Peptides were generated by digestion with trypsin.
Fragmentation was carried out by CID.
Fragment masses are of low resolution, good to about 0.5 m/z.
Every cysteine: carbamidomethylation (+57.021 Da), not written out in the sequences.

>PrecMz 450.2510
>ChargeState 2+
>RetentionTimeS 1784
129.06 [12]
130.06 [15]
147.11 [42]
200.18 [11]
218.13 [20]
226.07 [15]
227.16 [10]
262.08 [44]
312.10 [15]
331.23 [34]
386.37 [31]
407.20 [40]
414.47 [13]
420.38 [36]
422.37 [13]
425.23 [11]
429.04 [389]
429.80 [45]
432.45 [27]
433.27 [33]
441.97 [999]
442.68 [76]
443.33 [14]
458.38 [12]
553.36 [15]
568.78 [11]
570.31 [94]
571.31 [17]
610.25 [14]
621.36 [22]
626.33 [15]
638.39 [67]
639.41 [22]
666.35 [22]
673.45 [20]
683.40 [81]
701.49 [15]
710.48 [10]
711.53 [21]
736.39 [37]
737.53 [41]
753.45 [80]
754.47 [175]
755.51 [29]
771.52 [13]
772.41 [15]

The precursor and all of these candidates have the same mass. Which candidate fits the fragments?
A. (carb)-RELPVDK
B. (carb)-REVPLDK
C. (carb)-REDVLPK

A, which is (carb)-RELPVDK. Matched b and y ion counts: 8 for A, 6 for B and 4 for C.

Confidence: fairly high
Peak annotations:
y6-NH3: 683.40
b6: 753.45
b5: 638.39
y2: 262.08
y1: 147.11
b6-NH3: 736.39
b5-NH3: 621.36
b5 isotope: 639.41